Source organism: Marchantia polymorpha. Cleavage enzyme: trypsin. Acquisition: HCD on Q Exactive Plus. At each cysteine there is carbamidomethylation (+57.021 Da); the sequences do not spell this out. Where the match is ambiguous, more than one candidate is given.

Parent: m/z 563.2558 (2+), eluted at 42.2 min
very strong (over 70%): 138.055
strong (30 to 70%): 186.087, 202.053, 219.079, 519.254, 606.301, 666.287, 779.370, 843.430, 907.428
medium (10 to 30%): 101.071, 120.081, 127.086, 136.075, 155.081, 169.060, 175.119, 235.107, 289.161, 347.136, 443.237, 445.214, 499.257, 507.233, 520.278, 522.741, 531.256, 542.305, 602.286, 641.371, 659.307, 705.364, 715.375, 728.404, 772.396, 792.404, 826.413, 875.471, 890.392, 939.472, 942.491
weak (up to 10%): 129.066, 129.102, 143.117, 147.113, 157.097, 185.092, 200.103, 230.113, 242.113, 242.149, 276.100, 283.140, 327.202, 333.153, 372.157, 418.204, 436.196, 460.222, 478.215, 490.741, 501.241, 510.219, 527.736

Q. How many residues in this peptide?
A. 9 residues long.

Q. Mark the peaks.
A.
y1 175.119
y2 289.161
y3 418.204
y4 519.254
y5 666.287
y6 779.370
y7 907.428
y8++ 527.736
b2 219.079
b3 347.136
b4 460.222
y4-H2O 501.241
y5-CH4SO 602.286
y6-CH4SO 715.375
y7-CH4SO 843.430
y7-H2O++ 445.214
b2-CH4SO 155.081
b3-CH4SO 283.140
prec-CH4SO++ 531.256
imm(Q) 101.071

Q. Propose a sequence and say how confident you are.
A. AM(ox)QLM(ox)TENR 0.99
Looks chimeric with: GQFSVVANM(ox)R/2 at m/z 562.78, with b2 186.087, b3 333.153, y3 436.196, y4 507.233, y5 606.301, y7 792.404, y8 939.472